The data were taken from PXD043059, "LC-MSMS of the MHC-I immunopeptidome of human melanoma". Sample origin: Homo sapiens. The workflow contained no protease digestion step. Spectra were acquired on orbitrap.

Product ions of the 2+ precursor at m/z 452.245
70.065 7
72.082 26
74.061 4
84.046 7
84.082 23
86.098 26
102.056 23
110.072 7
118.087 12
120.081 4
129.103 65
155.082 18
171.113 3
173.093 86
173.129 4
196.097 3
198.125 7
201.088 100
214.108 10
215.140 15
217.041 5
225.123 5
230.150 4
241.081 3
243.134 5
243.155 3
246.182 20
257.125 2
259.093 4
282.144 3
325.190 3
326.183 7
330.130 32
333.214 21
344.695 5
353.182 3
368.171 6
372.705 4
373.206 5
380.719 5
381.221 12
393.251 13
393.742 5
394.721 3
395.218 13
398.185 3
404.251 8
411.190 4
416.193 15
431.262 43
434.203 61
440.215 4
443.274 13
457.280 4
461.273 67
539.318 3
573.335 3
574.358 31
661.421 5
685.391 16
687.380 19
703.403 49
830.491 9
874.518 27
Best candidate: AEELGASKV, very high, 99%
Modified residues: none
Theoretical neutral mass: 902.4709 Da
Matched intensity: 57%
Cleavages seen: 7 of 8
Residues the ladder does not order: A1-E2
Assignments:
m/z 72.082: imm(V)
m/z 84.046: imm(E-H2O)
m/z 84.082: imm(K-NH3)
m/z 86.098: imm(L/I)
m/z 102.056: imm(E)
m/z 118.087: y(1)
m/z 171.113: internal-LG
m/z 173.093: a(2)
m/z 201.088: b(2)
m/z 215.140: internal-EL-CO
m/z 225.123: internal-EL-H2O
m/z 241.081: internal-EE-H2O
m/z 243.134: internal-EL
m/z 246.182: y(2)
m/z 259.093: internal-EE
m/z 330.130: b(3)
m/z 333.214: y(3)
m/z 404.251: y(4)
m/z 461.273: y(5)
m/z 574.358: y(6)
m/z 685.391: y(7)-H2O
m/z 703.403: y(7)